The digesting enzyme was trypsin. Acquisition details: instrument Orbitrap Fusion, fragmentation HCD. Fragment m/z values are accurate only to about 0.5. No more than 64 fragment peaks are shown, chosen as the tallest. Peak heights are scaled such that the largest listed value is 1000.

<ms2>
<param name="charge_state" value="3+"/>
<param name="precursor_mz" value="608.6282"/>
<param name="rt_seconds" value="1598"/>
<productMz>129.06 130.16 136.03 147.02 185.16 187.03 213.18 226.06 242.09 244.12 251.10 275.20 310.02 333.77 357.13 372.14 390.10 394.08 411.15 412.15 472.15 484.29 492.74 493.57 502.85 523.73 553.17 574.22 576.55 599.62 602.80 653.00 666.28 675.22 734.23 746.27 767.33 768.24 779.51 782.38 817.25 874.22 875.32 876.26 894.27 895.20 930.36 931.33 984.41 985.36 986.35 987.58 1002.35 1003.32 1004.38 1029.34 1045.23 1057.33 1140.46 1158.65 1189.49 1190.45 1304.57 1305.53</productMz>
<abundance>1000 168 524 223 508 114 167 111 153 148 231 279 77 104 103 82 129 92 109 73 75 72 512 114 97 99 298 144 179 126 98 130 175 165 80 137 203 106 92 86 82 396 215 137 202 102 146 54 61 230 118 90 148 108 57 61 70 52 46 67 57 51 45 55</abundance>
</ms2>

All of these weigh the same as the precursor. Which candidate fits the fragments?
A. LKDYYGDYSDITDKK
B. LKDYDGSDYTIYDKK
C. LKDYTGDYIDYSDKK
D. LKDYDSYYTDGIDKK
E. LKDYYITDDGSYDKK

LKDYDGSDYTIYDKK, option B. How many b and y ions match? 9 for A, 20 for B, 9 for C, 11 for D and 9 for E.

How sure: 99%
Peaks accounted for: 129.06 = y1-H2O | 136.03 = imm(Y) | 553.17 = y4 | 275.20 = y2 | 147.02 = y1 | 767.33 = y6 | 894.27 = b8 | 666.28 = y5 | 675.22 = b6-NH3 | 242.09 = b2 | 930.36 = y7 | 653.00 = y11^2 | 390.10 = y3 | 768.24 = y6 iso1 | 333.77 = y5^2 | 357.13 = b3 | 895.20 = b8 iso1 | 523.73 = y8^2 | 602.80 = prec-H2O^3 | 372.14 = y3-H2O | 734.23 = y12^2 | 1029.34 = a9 | 1189.49 = y10 | 931.33 = y7 iso1 | 1057.33 = b9 | 1190.45 = y10 iso1 | 1140.46 = b10-H2O | 1304.57 = y11